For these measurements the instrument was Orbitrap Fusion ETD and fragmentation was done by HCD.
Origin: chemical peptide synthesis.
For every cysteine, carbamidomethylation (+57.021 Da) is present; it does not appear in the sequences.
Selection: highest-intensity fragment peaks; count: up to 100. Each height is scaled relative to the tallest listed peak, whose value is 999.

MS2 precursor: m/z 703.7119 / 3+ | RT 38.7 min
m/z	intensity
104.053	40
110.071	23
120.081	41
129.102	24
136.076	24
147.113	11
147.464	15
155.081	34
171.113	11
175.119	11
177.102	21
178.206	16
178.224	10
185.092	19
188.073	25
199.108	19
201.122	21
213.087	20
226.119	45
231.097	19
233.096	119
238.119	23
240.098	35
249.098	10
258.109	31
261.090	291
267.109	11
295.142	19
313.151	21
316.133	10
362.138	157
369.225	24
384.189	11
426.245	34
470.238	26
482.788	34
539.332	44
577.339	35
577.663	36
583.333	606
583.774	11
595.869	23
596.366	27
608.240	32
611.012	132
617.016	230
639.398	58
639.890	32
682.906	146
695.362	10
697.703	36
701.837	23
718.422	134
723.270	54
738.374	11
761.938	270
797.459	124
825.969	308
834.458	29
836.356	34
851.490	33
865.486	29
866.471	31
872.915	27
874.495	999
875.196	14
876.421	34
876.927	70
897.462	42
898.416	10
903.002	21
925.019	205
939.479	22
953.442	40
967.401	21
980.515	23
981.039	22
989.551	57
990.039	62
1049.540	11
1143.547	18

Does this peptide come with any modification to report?
None to report.

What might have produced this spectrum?
METPGASASSLLLPAASRPPR
Confidence: 0.99
Lower-ranked matches: none

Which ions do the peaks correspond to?
y18^2 (874.495); y18^3 (583.333); y17^2 (825.969); b2 (261.090); y15^2 (761.938); y19^3 (617.016); y19^2 (925.019); b3 (362.138); y13^2 (682.906); y14^2 (718.422); y16^2 (797.459); a2 (233.096); internal PGA (226.119); y10^2 (539.332); immonium M (104.053); precursor-18^3 (697.703); y9^2 (482.788); internal PG (155.081); y8^2 (426.245); y8 (851.490); y18-18^2 (865.486); y8-17 (834.458); y11^2 iso1 (596.366); y3 (369.225); y11^2 (595.869); internal PGAS (313.151); internal SL (201.122); internal ET-18 (213.087); internal TP (199.108); internal ET (231.097); internal PGASA (384.189); y1 (175.119); internal TP-28 (171.113)